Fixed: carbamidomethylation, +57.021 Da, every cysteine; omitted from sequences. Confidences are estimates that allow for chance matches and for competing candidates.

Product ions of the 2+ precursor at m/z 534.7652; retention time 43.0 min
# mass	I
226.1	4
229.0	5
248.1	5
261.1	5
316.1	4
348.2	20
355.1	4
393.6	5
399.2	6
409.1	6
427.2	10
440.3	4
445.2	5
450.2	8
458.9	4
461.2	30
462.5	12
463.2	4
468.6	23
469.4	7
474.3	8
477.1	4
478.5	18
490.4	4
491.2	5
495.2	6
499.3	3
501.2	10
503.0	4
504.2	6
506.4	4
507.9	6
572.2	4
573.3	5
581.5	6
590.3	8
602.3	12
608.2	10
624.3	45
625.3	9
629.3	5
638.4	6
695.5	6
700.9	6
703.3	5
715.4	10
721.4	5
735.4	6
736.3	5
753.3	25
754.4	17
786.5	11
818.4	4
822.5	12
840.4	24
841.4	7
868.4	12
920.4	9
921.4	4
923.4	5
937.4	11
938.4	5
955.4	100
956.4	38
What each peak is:
261.1: y2
348.2: y3
461.2: y4
624.3: y5
753.3: y6
840.4: y7
955.4: y8
478.5: y8++
229.0: b2
316.1: b3
445.2: b4
608.2: b5
721.4: b6
735.4: y6-H2O
937.4: y8-H2O
427.2: b4-H2O
590.3: b5-H2O
703.3: b6-H2O
625.3: y5 isotope
841.4: y7 isotope
956.4: y8 isotope
Proposed sequence: IN(deam)SEYLSNK, very strong
Molecular formula: C46H73N11O18; Share of listed intensity explained: 57%; Protein: P146 adhesin like-protein, p97 paralog (p146, Q5ZZM3)

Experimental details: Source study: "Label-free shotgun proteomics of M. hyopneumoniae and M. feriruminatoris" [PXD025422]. The study covers Mesomycoplasma hyopneumoniae 232 and Mycoplasma feriruminatoris. Experimental condition: strain: 232; material: cells; medium: Hayflick medium without glucose with 0.5% sodium pyruvate; time: 48 h growth. Protein cleavage by trypsin. Mass spectrometer: LTQ Orbitrap Velos. Fragmentation method: CID. MS2 resolution: low (0.5 m/z tolerance).